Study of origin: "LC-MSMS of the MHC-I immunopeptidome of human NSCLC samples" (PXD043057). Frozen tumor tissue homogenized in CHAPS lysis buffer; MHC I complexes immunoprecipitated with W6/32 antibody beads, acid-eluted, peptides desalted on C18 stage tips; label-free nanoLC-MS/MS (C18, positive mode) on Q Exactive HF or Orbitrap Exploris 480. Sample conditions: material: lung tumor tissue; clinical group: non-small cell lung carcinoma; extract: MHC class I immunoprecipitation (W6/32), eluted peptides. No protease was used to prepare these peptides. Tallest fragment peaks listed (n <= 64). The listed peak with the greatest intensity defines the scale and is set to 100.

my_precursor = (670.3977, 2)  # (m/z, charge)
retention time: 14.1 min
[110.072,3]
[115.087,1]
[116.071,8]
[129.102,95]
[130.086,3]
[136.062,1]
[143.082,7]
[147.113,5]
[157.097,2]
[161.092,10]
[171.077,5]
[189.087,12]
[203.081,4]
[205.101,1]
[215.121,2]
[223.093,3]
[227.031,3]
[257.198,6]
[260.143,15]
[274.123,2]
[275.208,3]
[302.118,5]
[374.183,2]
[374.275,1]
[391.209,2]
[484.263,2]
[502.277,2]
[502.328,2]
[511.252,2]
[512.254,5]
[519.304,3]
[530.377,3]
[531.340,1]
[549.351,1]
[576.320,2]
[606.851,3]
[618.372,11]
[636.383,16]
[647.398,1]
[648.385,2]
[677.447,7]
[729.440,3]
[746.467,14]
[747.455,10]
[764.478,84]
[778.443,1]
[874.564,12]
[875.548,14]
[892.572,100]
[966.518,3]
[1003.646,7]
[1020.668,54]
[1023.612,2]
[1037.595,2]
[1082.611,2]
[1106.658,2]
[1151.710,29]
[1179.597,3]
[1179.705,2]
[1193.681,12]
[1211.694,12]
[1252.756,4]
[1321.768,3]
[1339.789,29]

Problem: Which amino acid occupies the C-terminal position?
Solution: Lysine, i.e. K.

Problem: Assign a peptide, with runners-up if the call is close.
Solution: STMKKSFRVKK [very high, 99%]

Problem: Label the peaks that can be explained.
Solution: 129.10: y1-H2O | 130.09: y1-NH3 | 147.11: y1 | 161.09: a2 | 171.08: b2-H2O | 189.09: b2 | 257.20: y2-H2O | 260.14: int MK | 275.21: y2 | 302.12: b3-H2O | 374.28: y3 | 391.21: int SFR | 502.33: y8-NH3++ | 519.30: int KSFR | 530.38: y4 | 531.34: int FRVK | 576.32: b5 | 618.37: y10-NH3++ | 677.45: y5 | 746.47: y6-H2O | 747.46: y6-NH3 | 764.48: y6 | 874.56: y7-H2O | 875.55: y7-NH3 | 892.57: y7 | 966.52: b8 | 1003.65: y8-NH3 | 1020.67: y8 | 1151.71: y9 | 1193.68: b10 | 1252.76: y10 | 1339.79: precursor

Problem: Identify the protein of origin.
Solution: Heterochromatin protein 1-binding protein 3 (HP1BP3, Q5SSJ5), residues 543 to 553.

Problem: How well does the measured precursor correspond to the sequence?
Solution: theoretical_mz=670.3976; error=+0.2 ppm.

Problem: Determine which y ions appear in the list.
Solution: y1, y2, y3, y4, y5, y6, y7, y8, y9 and y10.

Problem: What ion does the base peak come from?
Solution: That's y7 at m/z 892.572, in other words the last 7 residues (KSFRVKK), charge 1+.